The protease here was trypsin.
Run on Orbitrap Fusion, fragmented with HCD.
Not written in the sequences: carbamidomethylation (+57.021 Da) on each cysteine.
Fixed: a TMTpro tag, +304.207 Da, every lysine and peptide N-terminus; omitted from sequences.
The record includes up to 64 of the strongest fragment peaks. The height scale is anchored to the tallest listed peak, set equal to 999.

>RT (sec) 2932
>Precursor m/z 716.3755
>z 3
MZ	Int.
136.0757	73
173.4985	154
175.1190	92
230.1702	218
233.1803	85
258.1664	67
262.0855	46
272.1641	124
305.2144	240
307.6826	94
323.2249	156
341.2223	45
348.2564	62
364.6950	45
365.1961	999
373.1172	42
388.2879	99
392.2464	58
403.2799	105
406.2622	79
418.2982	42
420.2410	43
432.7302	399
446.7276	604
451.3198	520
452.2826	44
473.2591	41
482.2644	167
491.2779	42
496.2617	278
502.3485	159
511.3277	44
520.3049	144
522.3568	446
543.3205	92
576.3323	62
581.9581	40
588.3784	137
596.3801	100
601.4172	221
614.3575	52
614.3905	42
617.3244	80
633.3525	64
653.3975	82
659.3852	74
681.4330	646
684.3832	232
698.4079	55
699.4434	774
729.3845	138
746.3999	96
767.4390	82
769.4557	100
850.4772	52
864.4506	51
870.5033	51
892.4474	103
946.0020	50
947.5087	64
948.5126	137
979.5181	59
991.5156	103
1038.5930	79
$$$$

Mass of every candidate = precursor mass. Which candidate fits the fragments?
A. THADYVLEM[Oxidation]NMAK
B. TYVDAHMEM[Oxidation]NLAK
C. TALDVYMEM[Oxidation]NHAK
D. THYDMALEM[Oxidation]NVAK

Answer: A
The matched b and y ions number 16 for A, 5 for B, 3 for C and 5 for D.

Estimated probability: 99%
Peak identities:
| m/z | ion |
|---|---|
| 136.08 | Y immonium |
| 262.09 | int(M[Oxidation]N) |
| 272.16 | b(2) 2+ |
| 305.21 | tag ion |
| 307.68 | b(3) 2+ |
| 365.20 | b(4) 2+ |
| 406.26 | b(1) |
| 446.73 | b(5) 2+ |
| 451.32 | y(1) |
| 496.26 | b(6) 2+ |
| 522.36 | y(2) |
| 543.32 | b(2) |
| 614.36 | b(3) |
| 617.32 | b(8) 2+ |
| 653.40 | y(3) |
| 729.38 | b(4) |
| 767.44 | y(4) |
| 850.48 | y(5)-CH4SO |
| 864.45 | a(5) |
| 892.45 | b(5) |
| 979.52 | y(6)-CH4SO |
| 991.52 | b(6) |